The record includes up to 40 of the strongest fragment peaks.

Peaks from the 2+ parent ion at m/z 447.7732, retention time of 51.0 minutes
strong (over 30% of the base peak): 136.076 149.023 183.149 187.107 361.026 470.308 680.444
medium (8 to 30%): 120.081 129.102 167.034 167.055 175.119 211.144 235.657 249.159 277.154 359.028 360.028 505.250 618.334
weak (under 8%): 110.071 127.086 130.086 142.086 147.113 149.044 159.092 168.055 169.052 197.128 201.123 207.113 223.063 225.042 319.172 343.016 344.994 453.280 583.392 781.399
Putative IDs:
1. DVPLPVVR: 99%
PTMs: none
Molecular formula: C41H71N11O11
Precursor mass error: -1.8 ppm
Share of listed intensity explained: 27%
Cleavages seen: 4 of 7
Protein: Protein polybromo-1 (PBRM1, Q86U86)
Protein's organism: Homo sapiens
Residues the ladder does not order: D1-V2, P5-V7
Fragment annotation: 175.119 y1, 470.308 y4, 235.657 y4++, 583.392 y5, 680.444 y6, 453.280 y4-NH3, 187.107 a2
Likely also present: LYIWSGR [z=2] - 277.154 b2, 319.172 y3, 505.250 y4, 618.334 y5, 781.399 y6

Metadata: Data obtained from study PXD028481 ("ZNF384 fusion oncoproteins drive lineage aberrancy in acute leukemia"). Source organism: Homo sapiens. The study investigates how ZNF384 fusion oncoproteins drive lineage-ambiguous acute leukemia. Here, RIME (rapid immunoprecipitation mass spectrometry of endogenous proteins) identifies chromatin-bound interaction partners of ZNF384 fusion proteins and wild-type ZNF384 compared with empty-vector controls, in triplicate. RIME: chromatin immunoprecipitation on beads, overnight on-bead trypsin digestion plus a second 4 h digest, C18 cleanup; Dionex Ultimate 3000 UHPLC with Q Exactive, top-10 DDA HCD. Digested with trypsin. The fragmentation method was HCD, and the measurements were made on Q Exactive.